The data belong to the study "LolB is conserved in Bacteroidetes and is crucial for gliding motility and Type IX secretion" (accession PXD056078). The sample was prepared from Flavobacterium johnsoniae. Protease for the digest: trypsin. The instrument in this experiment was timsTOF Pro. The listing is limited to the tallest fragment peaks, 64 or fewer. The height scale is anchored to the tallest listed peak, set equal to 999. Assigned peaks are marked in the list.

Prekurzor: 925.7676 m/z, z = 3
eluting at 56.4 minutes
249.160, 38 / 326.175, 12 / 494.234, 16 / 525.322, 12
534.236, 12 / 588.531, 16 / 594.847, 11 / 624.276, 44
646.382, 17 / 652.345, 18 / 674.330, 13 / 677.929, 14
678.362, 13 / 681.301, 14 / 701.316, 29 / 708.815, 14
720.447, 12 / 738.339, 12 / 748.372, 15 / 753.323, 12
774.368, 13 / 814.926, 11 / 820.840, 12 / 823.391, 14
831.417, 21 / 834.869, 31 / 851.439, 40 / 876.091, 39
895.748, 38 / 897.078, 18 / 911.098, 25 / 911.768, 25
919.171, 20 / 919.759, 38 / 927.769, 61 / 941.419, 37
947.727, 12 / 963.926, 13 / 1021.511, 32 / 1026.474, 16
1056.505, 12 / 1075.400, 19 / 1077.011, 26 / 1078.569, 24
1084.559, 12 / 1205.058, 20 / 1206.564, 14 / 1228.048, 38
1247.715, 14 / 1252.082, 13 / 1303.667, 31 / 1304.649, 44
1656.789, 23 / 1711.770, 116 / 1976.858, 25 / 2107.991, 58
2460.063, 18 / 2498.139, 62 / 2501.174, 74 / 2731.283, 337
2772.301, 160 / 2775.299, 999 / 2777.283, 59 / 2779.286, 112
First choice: unassigned